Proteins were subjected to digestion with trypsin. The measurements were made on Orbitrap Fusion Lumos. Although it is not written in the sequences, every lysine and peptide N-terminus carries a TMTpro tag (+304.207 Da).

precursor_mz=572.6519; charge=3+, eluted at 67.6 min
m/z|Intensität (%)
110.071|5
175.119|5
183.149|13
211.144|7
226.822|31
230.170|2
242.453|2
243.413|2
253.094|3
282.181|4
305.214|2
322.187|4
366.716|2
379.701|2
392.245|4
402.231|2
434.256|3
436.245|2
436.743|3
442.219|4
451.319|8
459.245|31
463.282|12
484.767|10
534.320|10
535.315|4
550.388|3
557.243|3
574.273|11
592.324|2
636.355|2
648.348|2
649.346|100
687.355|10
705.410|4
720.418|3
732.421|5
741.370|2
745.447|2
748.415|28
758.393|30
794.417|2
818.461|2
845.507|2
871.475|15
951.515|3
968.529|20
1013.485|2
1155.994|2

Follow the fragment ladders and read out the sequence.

Precursor at m/z 572.6519 and 3+, hence neutral mass 1714.934 Da.

Start at 19.018 (water plus a proton) and follow the y series from the C-terminus:
y1 175.119: +156.101 = R
y2 322.187: +147.068 = F
y3 459.245: +137.058 = H
y4 574.273: +115.028 = D
y5 687.355: +113.082 = L/I
y6 758.393: +71.038 = A
y7 871.475: +113.082 = L/I
y8 968.529: +97.054 = P
Intact peptide (MH+) less the final y ion: 747.41 = an open gap

b series, read from the N-terminus, starting from a proton (1.007):
b1 392.245: +391.238 = S with the terminal +304.21
b2 463.282: +71.037 = A
b3 534.320: +71.038 = A
b4 649.346: +115.026 = D
b5 748.415: +99.069 = V

We match the spectrum to SAADVPLAIDHFR, calculated mass 1714.933 Da. Telling L from I takes more than these masses.

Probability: 99%
Fragment assignments: imm(H) at 110.071 | y1 at 175.119 | int(PL-CO) at 183.149 | int(PL) at 211.144 | int(DH) at 253.094 | int(PLA) at 282.181 | cleaved tag at 305.214 | y2 at 322.187 | y6++ at 379.701 | b1 at 392.245 | y7++ at 436.245 | y3-NH3 at 442.219 | y3 at 459.245 | b2 at 463.282 | y8++ at 484.767 | b3 at 534.320 | y4-NH3 at 557.243 | y4 at 574.273 | b4 at 649.346 | y5 at 687.355 | a5 at 720.418 | y6-NH3 at 741.370 | b5 at 748.415 | y6 at 758.393 | y7 at 871.475 | y8 at 968.529